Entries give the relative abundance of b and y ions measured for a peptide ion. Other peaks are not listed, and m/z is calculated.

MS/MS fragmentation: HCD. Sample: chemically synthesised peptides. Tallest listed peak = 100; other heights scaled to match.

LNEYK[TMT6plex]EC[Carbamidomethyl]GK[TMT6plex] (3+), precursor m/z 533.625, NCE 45
228.134|48.00[b2+] 297.168|3.00[y3++] 357.177|9.00[b3+] 376.276|50.00[y1+] 433.297|100.00[y2+] 540.318|34.01[y5++]
593.328|62.01[y3+] 621.849|16.00[y6++] 686.371|7.00[y7++] 722.370|39.99[y4+] 743.392|6.00[y8++]

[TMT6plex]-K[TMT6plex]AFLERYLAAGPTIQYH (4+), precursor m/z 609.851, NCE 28
156.077|97.02[y1+] 294.218|4.00[b1++] 319.140|37.01[y2+] 329.736|2.00[b2++] 379.695|4.00[y6++] 401.925|5.00[b6+++]
403.270|2.00[b3++] 408.206|1.00[y7++] 447.199|5.00[y3+] 456.280|1.00[b7+++] 459.812|1.00[b4++] 493.974|2.00[b8+++]
517.654|3.00[b9+++] 524.334|3.00[b5++] 541.333|4.00[b10+++] 560.340|13.00[b11+++] 592.691|5.00[b12+++] 602.384|1.00[b6++]
626.373|62.01[b13+++] 664.068|35.01[b14+++] 695.367|1.00[y12++] 706.754|100.00[b15+++] 740.458|1.00[b8++] 758.383|2.00[y6+]
761.108|30.00[b16+++] 775.977|3.00[b9++] 811.495|6.00[b10++] 815.405|1.00[y7+] 840.006|9.00[b11++] 886.442|2.00[y8+]
939.056|21.00[b13++] 995.598|13.00[b14++] 1059.627|17.00[b15++]

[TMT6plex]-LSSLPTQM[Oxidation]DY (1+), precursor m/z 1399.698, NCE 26
343.254|8.00[b1+] 430.286|8.00[b2+] 517.318|20.00[b3+] 572.202|2.00[y4+] 630.402|100.00[b4+] 673.250|1.00[y5+]
727.455|4.00[b5+] 770.303|49.00[y6+] 828.503|14.00[b6+] 883.387|7.00[y7+] 956.561|27.00[b7+] 970.419|2.00[y8+]
1057.451|5.00[y9+] 1103.597|11.00[b8+] 1218.624|28.00[b9+]

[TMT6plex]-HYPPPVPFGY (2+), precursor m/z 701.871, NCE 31
182.081|4.00[y1+] 239.103|5.00[y2+] 367.229|17.00[b1+] 386.171|12.00[y3+] 411.229|4.00[b5++] 460.763|14.00[b6++]
483.224|60.99[y4+] 509.290|3.00[b7++] 530.292|100.00[b2+] 582.824|1.00[b8++] 627.345|11.00[b3+] 724.398|2.00[b4+]
776.398|5.00[y7+] 821.451|2.00[b5+] 873.451|6.00[y8+] 920.519|64.99[b6+]

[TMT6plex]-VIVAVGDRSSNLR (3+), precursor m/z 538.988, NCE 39
175.119|95.02[y1+] 288.203|10.00[y2+] 329.239|60.01[b1+] 366.709|100.00[y6++] 442.323|70.02[b2+] 489.278|15.00[y4+]
502.268|5.00[y9++] 520.327|10.00[b8++] 537.786|10.00[y10++] 541.391|75.00[b3+] 576.310|35.01[y5+] 587.320|15.00[y11++]
607.359|10.00[b10++] 612.428|79.98[b4+] 643.862|30.00[y12++] 664.380|50.00[b11++] 711.497|10.00[b5+] 720.922|15.00[b12++]
883.545|10.00[b7+]

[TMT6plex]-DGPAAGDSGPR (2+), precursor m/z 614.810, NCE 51
175.119|34.01[y1+] 272.172|7.00[y2+] 329.193|12.00[y3+] 345.197|45.00[b1+] 402.219|30.00[b2+] 416.225|100.00[y4+]
499.271|13.00[b3+] 570.308|41.99[b4+] 641.346|8.00[b5+] 698.367|9.00[b6+] 813.394|15.00[b7+] 884.422|18.99[y10+]

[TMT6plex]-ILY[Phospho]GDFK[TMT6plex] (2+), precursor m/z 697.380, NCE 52
343.254|100.00[b1+] 376.276|25.00[y1+] 456.338|31.01[b2+] 523.344|27.00[y2+] 638.371|3.00[y3+] 695.393|4.00[y4+]
699.368|4.00[b3+] 871.416|3.00[b5+]

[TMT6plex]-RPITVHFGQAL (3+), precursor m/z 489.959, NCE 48
132.102|42.99[y1+] 193.639|4.00[b1++] 203.139|11.00[y2+] 298.708|4.00[b3++] 349.232|60.01[b4++] 386.271|34.01[b1+]
398.766|79.00[b5++] 467.295|100.00[b6++] 483.324|3.00[b2+] 540.829|4.00[b7++] 569.340|6.00[b8++] 596.408|3.00[b3+]
697.456|23.00[b4+] 796.524|39.99[b5+] 933.583|4.00[b6+]

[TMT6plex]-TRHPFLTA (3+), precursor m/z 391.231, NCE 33
191.103|13.00[y2+] 244.163|2.00[b2++] 312.693|21.00[b3++] 331.218|4.00[b1+] 361.219|17.00[b4++] 434.753|100.00[b5++]
487.319|9.00[b2+] 491.295|35.01[b6++] 541.819|2.00[b7++] 624.378|3.00[b3+] 868.499|2.00[b5+]

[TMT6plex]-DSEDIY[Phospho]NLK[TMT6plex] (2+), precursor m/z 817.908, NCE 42
345.197|43.99[b1+] 376.276|42.99[y1+] 432.229|14.00[b2+] 489.360|18.01[y2+] 561.272|20.00[b3+] 603.403|14.00[y3+]
676.299|100.00[b4+] 789.383|22.00[b5+] 846.432|8.00[y4+] 959.516|4.00[y5+] 1032.412|7.00[b6+] 1146.455|9.00[b7+]
1290.618|2.00[y8+]

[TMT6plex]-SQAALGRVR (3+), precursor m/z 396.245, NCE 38
175.119|58.01[y1+] 215.648|3.00[y3++] 244.159|4.00[y4++] 274.187|13.00[y2+] 300.701|7.00[y5++] 317.202|21.00[b1+]
336.219|6.00[y6++] 371.738|8.00[y7++] 435.767|15.00[y8++] 445.261|73.00[b2+] 457.274|21.00[b7++] 487.310|16.00[y4+]
506.809|6.00[b8++] 516.298|100.00[b3+] 587.335|39.99[b4+] 600.394|12.00[y5+] 671.431|9.00[y6+] 742.468|12.00[y7+]
757.441|3.00[b6+]

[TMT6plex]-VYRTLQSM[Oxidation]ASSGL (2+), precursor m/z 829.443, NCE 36
132.102|49.10[y1+] 189.123|100.00[y2+] 276.155|49.10[y3+] 329.239|76.37[b1+] 363.187|23.63[y4+] 434.225|10.91[y5+]
492.302|27.27[b2+] 495.800|60.01[b6++] 539.316|87.26[b7++] 612.834|76.37[b8++] 648.353|41.82[b9++] 691.869|61.82[b10++]
735.385|30.91[b11++] 749.451|16.37[b4+] 763.895|23.63[b12++] 862.535|29.10[b5+] 990.593|41.82[b6+] 1077.625|21.81[b7+]
1224.661|5.45[b8+] 1329.647|5.45[y12+]

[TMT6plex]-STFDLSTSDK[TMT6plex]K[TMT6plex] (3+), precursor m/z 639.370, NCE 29
317.202|10.00[b1+] 367.270|100.00[y2++] 376.276|7.00[y1+] 418.250|4.00[b2+] 424.784|8.00[y3++] 468.300|6.00[y4++]
518.824|13.00[y5++] 562.340|10.00[y6++] 565.318|4.00[b3+] 618.882|99.02[y7++] 676.395|9.00[y8++] 680.345|56.98[b4+]
733.534|5.00[y2+] 749.930|6.00[y9++] 770.917|6.00[b10++] 793.429|5.00[b5+] 800.453|14.00[y10++] 935.593|3.00[y4+]
1183.568|16.00[b9+]